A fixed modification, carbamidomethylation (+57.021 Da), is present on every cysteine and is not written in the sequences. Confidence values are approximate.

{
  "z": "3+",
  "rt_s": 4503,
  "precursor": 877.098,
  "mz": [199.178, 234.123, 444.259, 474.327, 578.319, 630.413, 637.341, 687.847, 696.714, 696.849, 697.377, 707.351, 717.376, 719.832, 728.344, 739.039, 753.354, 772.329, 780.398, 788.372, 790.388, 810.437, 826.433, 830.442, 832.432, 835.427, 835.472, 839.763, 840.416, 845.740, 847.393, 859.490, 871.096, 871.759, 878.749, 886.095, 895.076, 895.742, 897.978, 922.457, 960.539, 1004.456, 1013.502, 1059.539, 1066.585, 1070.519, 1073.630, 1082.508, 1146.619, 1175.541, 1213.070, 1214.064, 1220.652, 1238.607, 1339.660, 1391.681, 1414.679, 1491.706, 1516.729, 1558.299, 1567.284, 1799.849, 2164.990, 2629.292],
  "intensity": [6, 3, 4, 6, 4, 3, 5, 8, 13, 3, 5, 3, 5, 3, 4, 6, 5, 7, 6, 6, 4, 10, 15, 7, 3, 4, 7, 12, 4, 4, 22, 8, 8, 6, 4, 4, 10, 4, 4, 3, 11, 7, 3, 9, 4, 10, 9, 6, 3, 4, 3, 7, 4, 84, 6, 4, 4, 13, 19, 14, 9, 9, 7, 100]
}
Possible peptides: {"IINFGVGEPDFTTPAGEINYAFEK": "60%"}
Assigned peaks:
199.178 → a2
753.354 → y6-H2O
830.442 → b8
871.096 → prec-H2O+++
1013.502 → y8
1070.519 → y9
1238.607 → y11
1339.660 → y12
1391.681 → b13
1799.849 → y16
2629.292 → prec

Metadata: The sample comes from Cuniculiplasma divulgatum. The sample: strain: S5 (JCM 30642T); material: cells; medium: modified DSMZ medium 88. The proteins underwent trypsin digestion.